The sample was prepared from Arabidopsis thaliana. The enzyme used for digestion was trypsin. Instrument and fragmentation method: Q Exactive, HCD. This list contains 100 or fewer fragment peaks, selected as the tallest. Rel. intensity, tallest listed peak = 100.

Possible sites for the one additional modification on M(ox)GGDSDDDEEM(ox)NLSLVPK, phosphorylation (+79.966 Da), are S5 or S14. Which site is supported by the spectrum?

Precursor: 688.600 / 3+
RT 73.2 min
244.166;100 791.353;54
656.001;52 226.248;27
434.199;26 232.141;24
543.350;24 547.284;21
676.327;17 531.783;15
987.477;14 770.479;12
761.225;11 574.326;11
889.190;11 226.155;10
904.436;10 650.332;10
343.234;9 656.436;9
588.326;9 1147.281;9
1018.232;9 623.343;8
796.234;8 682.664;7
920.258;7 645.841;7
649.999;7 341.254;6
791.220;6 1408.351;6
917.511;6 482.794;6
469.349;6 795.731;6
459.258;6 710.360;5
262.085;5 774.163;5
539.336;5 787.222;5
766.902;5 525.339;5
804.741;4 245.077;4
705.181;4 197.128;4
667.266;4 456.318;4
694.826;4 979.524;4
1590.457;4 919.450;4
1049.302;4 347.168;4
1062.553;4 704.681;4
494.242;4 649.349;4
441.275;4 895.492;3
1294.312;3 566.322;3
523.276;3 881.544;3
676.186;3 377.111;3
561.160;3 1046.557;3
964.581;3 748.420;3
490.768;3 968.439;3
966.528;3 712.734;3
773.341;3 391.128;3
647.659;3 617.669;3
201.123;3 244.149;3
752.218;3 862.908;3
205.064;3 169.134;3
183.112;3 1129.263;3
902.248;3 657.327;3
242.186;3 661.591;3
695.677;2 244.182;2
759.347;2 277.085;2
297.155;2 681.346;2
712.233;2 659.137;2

A modification at S5 accounts for y5 at 543.350, y7 at 770.479 and b8 at 889.190, whereas one at S14 does not. S5 is the modified position, so the peptide reads M(ox)GGDS(ph)DDDEEM(ox)NLSLVPK.

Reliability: 0.99
Peak labels:
* 205.064 = b2
* 226.155 = y2-H2O
* 244.166 = y2
* 262.085 = b3
* 343.234 = y3
* 377.111 = b4
* 391.128 = internal-EM(ox)N
* 456.318 = y4
* 459.258 = y8++
* 525.339 = y5-H2O
* 543.350 = y5
* 561.160 = b6-H3PO4
* 656.436 = y6
* 659.137 = b6
* 667.266 = precursor-CH4SO+++
* 676.186 = b7-H3PO4
* 770.479 = y7
* 774.163 = b7
* 791.220 = b8-H3PO4
* 889.190 = b8
* 917.511 = y8
* 920.258 = b9-H3PO4
* 1018.232 = b9
* 1046.557 = y9
* 1049.302 = b10-H3PO4
* 1129.263 = b10-H2O
* 1147.281 = b10
* 1294.312 = b11
* 1408.351 = b12
* 1590.457 = b14-H2O